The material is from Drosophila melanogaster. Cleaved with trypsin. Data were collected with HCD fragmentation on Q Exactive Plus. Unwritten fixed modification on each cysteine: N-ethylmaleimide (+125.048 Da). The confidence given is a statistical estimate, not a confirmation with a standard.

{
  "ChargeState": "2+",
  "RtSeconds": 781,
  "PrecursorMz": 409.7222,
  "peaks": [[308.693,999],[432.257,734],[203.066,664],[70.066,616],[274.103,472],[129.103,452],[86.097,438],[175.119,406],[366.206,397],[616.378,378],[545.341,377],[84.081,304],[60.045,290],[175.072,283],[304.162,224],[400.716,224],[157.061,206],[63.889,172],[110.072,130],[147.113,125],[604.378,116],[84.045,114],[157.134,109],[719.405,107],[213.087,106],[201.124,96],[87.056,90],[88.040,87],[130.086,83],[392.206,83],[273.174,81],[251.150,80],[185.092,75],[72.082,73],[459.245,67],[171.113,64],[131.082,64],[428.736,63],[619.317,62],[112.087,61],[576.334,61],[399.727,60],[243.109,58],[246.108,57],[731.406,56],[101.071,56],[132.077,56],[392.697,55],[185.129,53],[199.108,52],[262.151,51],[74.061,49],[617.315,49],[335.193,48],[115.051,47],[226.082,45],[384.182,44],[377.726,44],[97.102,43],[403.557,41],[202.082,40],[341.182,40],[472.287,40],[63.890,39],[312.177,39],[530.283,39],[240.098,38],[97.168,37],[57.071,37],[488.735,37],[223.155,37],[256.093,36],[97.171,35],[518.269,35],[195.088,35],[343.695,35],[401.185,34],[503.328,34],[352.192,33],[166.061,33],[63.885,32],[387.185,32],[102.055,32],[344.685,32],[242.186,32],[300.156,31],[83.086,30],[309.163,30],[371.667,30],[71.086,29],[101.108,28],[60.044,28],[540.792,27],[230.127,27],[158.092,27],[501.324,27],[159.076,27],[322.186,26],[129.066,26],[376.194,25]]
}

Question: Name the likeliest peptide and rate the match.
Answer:
1. SDALKER: 99%

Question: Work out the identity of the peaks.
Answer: 175.119 (y1), 304.162 (y2), 432.257 (y3), 545.341 (y4), 273.174 (y4^2), 616.378 (y5), 308.693 (y5^2), 731.406 (y6), 366.206 (y6^2), 203.066 (b2), 274.103 (b3), 387.185 (b4), 158.092 (y1-NH3), 256.093 (b3-H2O), 60.044 (a1), 175.072 (a2), 246.108 (a3), 400.716 (precursor-H2O^2), 157.134 (internal AL-CO), 185.129 (internal AL), 242.186 (internal LK), 300.156 (internal DAL), 84.045 (immonium E-H2O), 84.081 (immonium K-NH3), 86.097 (immonium L/I), 88.040 (immonium D), 101.108 (immonium K), 102.055 (immonium E), 112.087 (immonium R-NH3)

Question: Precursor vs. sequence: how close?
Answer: The m/z should be 409.7220 in theory, so the error is +0.6 ppm.

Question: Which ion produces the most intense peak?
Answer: What appears at m/z 308.693 is y5^2, namely the last 5 residues (ALKER), charge 2+.

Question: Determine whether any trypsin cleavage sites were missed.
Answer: The chain stayed uncut after K5, which makes 1.